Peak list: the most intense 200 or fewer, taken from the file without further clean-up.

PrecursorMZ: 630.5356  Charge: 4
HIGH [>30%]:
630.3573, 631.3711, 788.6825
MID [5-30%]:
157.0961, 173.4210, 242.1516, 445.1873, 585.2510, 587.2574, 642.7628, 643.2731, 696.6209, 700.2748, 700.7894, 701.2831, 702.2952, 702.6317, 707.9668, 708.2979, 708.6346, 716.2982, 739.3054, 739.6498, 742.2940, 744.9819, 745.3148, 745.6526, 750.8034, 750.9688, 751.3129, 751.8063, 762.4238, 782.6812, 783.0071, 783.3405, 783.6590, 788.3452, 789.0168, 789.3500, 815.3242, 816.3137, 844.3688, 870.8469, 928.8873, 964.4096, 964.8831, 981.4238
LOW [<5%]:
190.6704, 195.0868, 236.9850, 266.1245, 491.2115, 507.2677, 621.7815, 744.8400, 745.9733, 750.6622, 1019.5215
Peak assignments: 445.1873 [y3+], 587.2574 [y5+], 716.2982 [y6+], 844.3688 [y7+], 981.4238 [y8+], 491.2115 [y8++], 585.2510 [y10++], 642.7628 [y11++], 700.2748 [y12++], 750.8034 [y13++], 815.3242 [y14++], 928.8873 [y16++], 964.4096 [y17++], 643.2731 [y17+++], 707.9668 [y19+++], 750.6622 [y20+++], 788.3452 [y21+++], 157.0961 [b2+], 762.4238 [b8+], 1019.5215 [b10+], 742.2940 [y13-NH3++], 870.8469 [y15-NH3++], 195.0868 [int GH], 242.1516 [int LQ], 266.1245 [int HQ], 708.2979 [y19+++ iso1], 708.6346 [y19+++ iso2], 788.6825 [y21+++ iso1], 789.0168 [y21+++ iso2], 789.3500 [y21+++ iso3]
Candidate sequences: {"GVLQGHAVQETDDTSHQEAAC[Carboxymethyl]HK": "firm, 99%"}
Mods: carboxymethylation on C21; Molecular formula: C102H159N33O40S; Precursor error: -0.4 ppm; Explained intensity: 41%; Bond coverage: 16 of 22; Organism: Bos taurus; Measured neutral mass: 2518.113 Da; Termini: one end was not made by the enzyme

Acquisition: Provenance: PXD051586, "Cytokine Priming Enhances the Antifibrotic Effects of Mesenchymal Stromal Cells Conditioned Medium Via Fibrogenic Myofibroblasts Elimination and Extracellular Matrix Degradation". The sample was prepared from Homo sapiens. Sample conditions: strain: adipose-derived mesenchymal stromal cells; material: conditioned medium; treatment: none (resting); extract: proteins retained on 3 kDa filter. Protease used: trypsin. Source instrument: Orbitrap Fusion.